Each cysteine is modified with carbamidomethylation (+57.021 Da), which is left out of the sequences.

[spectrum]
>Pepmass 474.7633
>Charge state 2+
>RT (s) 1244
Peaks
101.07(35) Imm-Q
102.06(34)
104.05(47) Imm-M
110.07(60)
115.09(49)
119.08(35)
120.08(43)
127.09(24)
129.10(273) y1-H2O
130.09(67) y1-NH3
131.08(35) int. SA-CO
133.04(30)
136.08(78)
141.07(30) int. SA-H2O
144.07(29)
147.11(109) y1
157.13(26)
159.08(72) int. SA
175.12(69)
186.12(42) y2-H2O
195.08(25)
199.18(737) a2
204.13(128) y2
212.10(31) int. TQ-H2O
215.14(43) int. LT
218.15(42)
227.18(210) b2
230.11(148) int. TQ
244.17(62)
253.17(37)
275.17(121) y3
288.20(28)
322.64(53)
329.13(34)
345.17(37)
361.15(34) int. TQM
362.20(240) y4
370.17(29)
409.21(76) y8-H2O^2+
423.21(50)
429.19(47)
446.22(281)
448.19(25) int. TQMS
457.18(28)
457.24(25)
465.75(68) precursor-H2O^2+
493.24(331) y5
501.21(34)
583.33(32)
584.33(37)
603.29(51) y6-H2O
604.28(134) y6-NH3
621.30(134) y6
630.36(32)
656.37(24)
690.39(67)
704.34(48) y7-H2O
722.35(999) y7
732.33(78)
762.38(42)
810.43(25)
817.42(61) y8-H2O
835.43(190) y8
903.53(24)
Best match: LLTQMSAGK
Est. probability: 99%
Other contenders: -
Molecular formula: C40H73N11O13S | Calculated monoisotopic mass: 947.5110 Da | Mass error: +1.1 ppm | Bond coverage: 8 of 8 | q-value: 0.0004 | From protein: Trafficking protein particle complex subunit 6B (TRAPPC6B, Q86SZ2) | Residues: 101-109

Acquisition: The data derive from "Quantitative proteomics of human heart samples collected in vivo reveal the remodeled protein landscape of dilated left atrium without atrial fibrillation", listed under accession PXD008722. Organism(s): Homo sapiens. Recorded for this sample: material: right atrium biopsy; clinical group: mitral valve regurgitation; fraction: 1. The enzyme used for digestion was trypsin. Mass spectrometer: Q Exactive. Fragmentation method: HCD.